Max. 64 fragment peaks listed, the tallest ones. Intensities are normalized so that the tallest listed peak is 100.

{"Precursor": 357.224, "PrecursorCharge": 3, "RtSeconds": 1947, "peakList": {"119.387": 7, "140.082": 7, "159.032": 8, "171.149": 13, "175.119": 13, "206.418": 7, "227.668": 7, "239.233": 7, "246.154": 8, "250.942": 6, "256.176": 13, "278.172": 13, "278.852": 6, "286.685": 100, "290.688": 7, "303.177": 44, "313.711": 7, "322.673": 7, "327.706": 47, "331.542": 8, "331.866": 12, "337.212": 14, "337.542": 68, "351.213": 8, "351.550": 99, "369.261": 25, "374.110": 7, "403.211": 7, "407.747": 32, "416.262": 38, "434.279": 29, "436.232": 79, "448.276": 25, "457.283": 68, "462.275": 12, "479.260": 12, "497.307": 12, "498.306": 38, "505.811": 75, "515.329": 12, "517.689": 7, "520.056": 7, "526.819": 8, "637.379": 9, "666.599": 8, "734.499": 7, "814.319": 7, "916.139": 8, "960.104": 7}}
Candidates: {"RVLERIGAR": 0.99}
Mods: none; Calculated monoisotopic mass: 1068.6516 Da; Matched intensity: 53%; Bonds covered: 8 of 8; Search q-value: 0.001; Source protein: Mediator of RNA polymerase II transcription subunit 23 (MED23, Q9ULK4); Protein positions: 809-817; Neutral mass: 1068.650 Da; Residues the ladder does not order: none
Fragment assignments: y5^2 = 286.69, parent-NH3^3 = 351.55, y8^2 = 457.28, b5^2 = 327.71, y3 = 303.18, b4 = 498.31, y4 = 416.26, y7^2 = 407.75, b8^2 = 448.28, b3 = 369.26, y5-NH3^2 = 278.17, b2 = 256.18, y1 = 175.12, b5-NH3 = 637.38, y2 = 246.15

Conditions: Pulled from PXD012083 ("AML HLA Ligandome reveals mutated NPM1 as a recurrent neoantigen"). Biological source: Homo sapiens. Measurement was carried out with no protease digestion. The spectra were recorded with CID fragmentation.